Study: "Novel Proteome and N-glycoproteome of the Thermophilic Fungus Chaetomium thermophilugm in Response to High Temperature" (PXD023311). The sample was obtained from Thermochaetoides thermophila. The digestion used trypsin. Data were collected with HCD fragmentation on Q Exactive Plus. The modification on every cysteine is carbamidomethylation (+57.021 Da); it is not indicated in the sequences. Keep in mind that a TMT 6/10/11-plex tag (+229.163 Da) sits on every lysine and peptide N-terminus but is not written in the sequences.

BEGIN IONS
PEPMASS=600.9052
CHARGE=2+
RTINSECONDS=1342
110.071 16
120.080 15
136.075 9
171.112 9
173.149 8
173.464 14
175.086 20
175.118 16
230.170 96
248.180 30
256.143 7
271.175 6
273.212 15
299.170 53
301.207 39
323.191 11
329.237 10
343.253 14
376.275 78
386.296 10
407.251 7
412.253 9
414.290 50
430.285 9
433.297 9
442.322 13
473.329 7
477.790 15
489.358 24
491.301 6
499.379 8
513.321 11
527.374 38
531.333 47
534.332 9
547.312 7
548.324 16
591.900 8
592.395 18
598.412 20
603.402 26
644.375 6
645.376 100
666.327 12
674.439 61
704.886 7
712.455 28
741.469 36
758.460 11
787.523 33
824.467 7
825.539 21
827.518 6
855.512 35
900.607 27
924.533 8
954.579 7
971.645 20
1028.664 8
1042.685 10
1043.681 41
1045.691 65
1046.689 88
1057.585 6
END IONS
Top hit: ALIANIK - near certain
Modifications: only the fixed ones | Chemical formula: C50[13C]8H103N11[15N]2O13 | Calculated mass: 1199.8007 Da | Share of listed intensity explained: 45% | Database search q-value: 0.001 | Protein match: 60S ribosomal protein L6 (CTHT_0009640, G0S0D6) | Neutral mass: 1199.796 Da | Order taken from the database: none
Matched peaks: 230.17 [whole tag] | 376.28 [y1] | 674.44 [y4] | 299.17 [internal IAN] | 414.29 [b2] | 301.21 [b1] | 527.37 [b3] | 787.52 [y5] | 712.46 [b5] | 900.61 [y6] | 603.40 [y3] | 489.36 [y2] | 825.54 [b6] | 598.41 [b4] | 592.40 [precursor-NH3^2+] | 273.21 [a1] | 386.30 [a2] | 412.25 [internal LIAN] | 591.90 [precursor-H2O^2+] | 499.38 [a3]